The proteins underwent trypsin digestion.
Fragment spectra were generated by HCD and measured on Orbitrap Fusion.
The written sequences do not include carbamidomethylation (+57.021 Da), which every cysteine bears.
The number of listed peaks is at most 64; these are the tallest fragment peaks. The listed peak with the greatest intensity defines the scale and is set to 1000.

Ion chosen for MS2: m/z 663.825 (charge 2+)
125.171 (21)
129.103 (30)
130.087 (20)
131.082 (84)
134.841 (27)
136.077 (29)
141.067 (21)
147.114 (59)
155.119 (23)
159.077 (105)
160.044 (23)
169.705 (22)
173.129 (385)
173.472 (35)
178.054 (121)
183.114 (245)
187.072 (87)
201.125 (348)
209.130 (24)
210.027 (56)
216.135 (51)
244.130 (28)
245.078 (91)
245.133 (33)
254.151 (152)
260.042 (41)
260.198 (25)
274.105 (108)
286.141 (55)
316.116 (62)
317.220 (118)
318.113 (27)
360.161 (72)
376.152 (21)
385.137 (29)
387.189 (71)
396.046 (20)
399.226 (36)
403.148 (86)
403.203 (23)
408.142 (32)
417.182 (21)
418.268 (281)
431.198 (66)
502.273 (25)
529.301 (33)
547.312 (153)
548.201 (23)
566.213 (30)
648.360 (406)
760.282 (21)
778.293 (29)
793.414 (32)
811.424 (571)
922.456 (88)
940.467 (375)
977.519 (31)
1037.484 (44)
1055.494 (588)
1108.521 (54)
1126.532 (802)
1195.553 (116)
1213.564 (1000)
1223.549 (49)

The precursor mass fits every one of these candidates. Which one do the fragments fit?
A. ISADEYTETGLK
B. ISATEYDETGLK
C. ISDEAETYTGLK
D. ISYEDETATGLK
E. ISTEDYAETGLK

A
Totals of matched b and y ions: 13 for A, 9 for B, 8 for C, 7 for D and 8 for E.

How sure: 99%
Peak identities: 147.11 is y1 +K, 260.20 is y2 +L, 317.22 is y3 +G, 418.27 is y4 +T, 547.31 is y5 +E, 648.36 is y6 +T, 811.42 is y7 +Y, 940.47 is y8 +E, 1055.49 is y9 +D, 1126.53 is y10 +A, 1213.56 is y11 +S, 201.13 is b2 +IS, 387.19 is b4 +AD, 129.10 is y1-H2O, 130.09 is y1-NH3, 529.30 is y5-H2O, 793.41 is y7-H2O, 922.46 is y8-H2O, 1037.48 is y9-H2O, 1108.52 is y10-H2O, 1195.55 is y11-H2O, 183.11 is b2-H2O, 254.15 is b3-H2O, 173.13 is a2, 131.08 is internal SA-CO, 141.07 is internal SA-H2O, 159.08 is internal SA, 187.07 is internal AD, 245.08 is internal DE, 274.11 is internal SAD, 316.12 is internal ADE, 403.15 is internal SADE, 408.14 is internal DEY, 136.08 is Y immonium